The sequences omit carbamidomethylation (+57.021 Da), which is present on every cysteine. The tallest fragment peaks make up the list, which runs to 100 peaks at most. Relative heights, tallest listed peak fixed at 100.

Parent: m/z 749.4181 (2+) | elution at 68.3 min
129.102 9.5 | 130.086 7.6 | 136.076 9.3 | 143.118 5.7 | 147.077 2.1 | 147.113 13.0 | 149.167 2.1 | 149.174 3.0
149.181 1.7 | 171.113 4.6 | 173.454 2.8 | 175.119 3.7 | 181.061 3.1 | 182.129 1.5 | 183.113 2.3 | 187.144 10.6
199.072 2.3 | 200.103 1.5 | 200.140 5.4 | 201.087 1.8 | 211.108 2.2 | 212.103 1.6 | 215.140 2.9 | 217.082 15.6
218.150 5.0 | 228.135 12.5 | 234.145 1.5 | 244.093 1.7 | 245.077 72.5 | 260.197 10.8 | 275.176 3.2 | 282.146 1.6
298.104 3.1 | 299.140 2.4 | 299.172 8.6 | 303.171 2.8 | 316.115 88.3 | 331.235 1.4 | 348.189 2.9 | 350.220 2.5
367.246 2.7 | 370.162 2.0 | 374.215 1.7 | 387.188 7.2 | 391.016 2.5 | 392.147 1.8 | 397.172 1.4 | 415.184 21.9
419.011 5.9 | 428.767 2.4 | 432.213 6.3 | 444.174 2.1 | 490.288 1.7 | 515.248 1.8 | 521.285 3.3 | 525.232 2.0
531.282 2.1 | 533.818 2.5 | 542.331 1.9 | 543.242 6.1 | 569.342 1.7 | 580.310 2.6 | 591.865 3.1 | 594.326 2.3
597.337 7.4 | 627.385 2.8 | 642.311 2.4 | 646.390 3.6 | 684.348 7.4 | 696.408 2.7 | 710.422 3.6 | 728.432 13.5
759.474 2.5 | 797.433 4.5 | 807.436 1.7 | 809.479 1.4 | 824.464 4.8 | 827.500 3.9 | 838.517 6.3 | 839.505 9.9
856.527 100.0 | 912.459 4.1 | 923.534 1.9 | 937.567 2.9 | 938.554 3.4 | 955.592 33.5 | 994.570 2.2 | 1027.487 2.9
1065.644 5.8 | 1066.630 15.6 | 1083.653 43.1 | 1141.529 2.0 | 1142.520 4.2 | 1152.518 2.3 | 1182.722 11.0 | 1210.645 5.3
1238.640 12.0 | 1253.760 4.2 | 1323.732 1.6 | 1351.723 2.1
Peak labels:
147.11  y1 +K
260.20  y2 +I
490.29  y4 +TE
646.39  y5 +R
759.47  y6 +L
856.53  y7 +P
428.77  y7²⁺
955.59  y8 +V
1083.65  y9 +Q
542.33  y9²⁺
1182.72  y10 +V
591.87  y10²⁺
1253.76  y11 +A
627.39  y11²⁺
245.08  b2 +DE
316.12  b3 +A
415.18  b4 +V
543.24  b5 +Q
642.31  b6 +V
1238.64  b11
1351.72  b12 +I
129.10  y1-H2O
130.09  y1-NH3
838.52  y7-H2O
839.51  y7-NH3
1065.64  y9-H2O
1066.63  y9-NH3
533.82  y9-NH3²⁺
298.10  b3-H2O
397.17  b4-H2O
525.23  b5-H2O
217.08  a2
387.19  a4
515.25  a5
1210.65  a11
1323.73  a12
143.12  int. AV-CO
171.11  int. AV
200.14  int. VQ-CO
201.09  int. EA
228.14  int. VQ
299.17  int. AVQ
367.25  int. PLR
597.34  int. PLRTE
710.42  int. PLRTEI
Peptide: DEAVQVPLRTEIK
Confidence in the match: secure, 99%
Mass error: +1.2 ppm
Intensity explained: 77%
Backbone bonds with an ion: 10 of 12
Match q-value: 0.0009
Order not fixed by the main ion series: D1-E2, T10-E11

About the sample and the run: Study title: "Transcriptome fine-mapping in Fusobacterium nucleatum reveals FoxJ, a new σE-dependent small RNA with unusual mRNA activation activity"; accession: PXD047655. Species of origin: Fusobacterium nucleatum subsp. nucleatum ATCC 23726. Experimental condition: strain: ATCC 23726; material: cells; genome: NZ_CP028109.1. Digestion was done with trypsin. Peptides were fragmented with HCD and the spectra were recorded on Orbitrap Fusion.